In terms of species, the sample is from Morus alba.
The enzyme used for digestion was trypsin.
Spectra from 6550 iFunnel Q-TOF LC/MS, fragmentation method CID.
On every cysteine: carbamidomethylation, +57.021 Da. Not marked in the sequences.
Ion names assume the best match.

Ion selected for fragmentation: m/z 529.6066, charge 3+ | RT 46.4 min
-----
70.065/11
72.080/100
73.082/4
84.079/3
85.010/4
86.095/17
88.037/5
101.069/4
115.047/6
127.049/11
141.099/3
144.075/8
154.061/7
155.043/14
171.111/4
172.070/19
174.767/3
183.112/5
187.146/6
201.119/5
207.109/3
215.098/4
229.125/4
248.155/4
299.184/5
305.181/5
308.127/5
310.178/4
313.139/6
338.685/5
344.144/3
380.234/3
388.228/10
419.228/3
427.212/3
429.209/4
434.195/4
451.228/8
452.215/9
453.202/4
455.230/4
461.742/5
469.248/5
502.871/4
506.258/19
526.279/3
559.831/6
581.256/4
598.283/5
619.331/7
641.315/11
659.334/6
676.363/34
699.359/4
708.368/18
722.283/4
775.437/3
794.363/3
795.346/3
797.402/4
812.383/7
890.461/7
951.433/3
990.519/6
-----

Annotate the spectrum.
ion	m/z
y3 +GTK	305.18
y4 +N	419.23
y5 +S	506.26
y6 +L	619.33
y6^2	310.18
y7 +G	676.36
y7^2	338.69
y8 +V	775.44
y9 +D	890.46
y14^2	708.37
b2 +GN	172.07
b5 +PTV	469.25
b6 +E	598.28
b8 +VD	812.38
y7-NH3	659.33
y14-H2O^2	699.36
b2-H2O	154.06
b2-NH3	155.04
b5-H2O	451.23
b5-NH3	452.22
b6-NH3	581.26
b8-H2O	794.36
b8-NH3	795.35
b10-NH3	951.43
a2	144.08
int(GL)	171.11
int(EVD)	344.14
int(PTVEVD)	641.32
imm. P	70.07
imm. V	72.08
imm. L/I	86.10

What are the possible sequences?
* GNPTVEVDVGLSNGTK 0.99

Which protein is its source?
phosphopyruvate hydratase (L484_003561, W9RDF9, Morus notabilis), residues 17 to 32.

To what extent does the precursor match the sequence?
m/z calculated: 529.6055. Resulting error: +2.0 ppm.